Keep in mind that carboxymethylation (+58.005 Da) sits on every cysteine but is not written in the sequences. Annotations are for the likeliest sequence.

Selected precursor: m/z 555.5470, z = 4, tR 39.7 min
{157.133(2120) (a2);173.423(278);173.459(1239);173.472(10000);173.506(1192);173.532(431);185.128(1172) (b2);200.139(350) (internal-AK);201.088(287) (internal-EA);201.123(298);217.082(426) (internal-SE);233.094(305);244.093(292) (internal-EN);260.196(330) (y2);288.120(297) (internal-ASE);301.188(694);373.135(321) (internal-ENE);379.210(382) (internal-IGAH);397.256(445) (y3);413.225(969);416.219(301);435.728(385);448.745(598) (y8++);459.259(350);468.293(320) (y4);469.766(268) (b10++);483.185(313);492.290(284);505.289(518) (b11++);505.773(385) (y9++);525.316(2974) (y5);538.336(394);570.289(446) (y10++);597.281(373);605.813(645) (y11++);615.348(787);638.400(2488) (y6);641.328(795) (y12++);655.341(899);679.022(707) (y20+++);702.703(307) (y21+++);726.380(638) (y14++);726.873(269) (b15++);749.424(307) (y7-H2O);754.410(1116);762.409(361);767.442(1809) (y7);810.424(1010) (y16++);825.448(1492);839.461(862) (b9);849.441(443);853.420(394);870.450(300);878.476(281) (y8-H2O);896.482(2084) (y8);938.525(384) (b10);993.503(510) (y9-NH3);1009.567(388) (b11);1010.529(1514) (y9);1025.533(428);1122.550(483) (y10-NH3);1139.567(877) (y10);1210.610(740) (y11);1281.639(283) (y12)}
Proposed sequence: LASEAKPAAVAAENEEIGAHIK - very strong, 99%
PTMs: none
Chemical formula: C96H159N27O33
Calculated monoisotopic mass: 2218.1594 Da
Intensity explained: 55%
Bond coverage: 16 of 21
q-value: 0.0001
Measured neutral mass: 2218.159 Da
Order taken from the database: S3-K6, P7-A8, I21-K22

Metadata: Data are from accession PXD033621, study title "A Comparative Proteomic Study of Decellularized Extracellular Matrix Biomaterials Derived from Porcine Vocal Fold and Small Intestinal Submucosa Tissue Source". The specimen is from Sus scrofa. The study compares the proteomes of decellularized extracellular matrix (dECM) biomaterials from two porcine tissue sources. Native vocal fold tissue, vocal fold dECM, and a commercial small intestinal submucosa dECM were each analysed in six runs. Enzyme: trypsin. Mass spectrometer: Orbitrap Fusion.